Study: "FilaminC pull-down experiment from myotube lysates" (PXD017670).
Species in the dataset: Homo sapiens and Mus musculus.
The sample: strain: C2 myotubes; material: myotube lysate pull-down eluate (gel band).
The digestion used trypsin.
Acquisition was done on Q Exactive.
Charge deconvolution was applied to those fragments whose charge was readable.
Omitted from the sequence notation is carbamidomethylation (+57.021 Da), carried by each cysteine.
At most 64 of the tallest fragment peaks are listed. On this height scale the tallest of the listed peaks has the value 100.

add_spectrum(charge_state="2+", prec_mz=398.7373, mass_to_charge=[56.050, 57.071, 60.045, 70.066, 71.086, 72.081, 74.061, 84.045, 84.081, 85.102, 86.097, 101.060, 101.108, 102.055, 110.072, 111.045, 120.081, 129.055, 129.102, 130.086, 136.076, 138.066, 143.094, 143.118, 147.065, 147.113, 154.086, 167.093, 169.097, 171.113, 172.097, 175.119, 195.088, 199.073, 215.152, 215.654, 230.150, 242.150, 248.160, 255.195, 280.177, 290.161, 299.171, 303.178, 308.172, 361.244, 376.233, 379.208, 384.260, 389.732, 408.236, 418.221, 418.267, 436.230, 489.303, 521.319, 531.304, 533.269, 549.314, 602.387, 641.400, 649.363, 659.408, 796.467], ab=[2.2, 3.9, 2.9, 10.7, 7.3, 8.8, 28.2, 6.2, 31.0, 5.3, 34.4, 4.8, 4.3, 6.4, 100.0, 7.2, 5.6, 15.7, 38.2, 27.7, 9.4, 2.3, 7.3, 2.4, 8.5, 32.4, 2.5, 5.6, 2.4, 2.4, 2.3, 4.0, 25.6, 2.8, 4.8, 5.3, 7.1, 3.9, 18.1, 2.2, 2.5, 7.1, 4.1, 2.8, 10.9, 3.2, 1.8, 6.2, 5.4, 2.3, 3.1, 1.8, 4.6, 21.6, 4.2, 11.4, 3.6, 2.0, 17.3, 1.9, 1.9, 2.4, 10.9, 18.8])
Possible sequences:
1. QHLGLTK | 75%
2. HQLGLTK | 10%
The peaks leave doubt about the order of one residue pair.
What each peak is under the best match: 110.072 immonium H | 129.102 y1-H2O | 86.097 immonium L/I | 147.113 y1 | 84.081 immonium K-NH3 | 74.061 immonium T | 130.086 y1-NH3 | 436.230 b4 | 796.467 parent | 248.160 y2 | 549.314 b5 | 521.319 a5 | 308.172 internal-HLG | 230.150 y2-H2O | 84.045 immonium Q-NH3 | 379.208 b3 | 418.267 y4 | 101.108 immonium K | 531.304 b5-H2O | 361.244 y3 | 408.236 a4 | 143.118 internal-LG-CO | 171.113 internal-LG | 389.732 parent-H2O²⁺ | 418.221 b4-H2O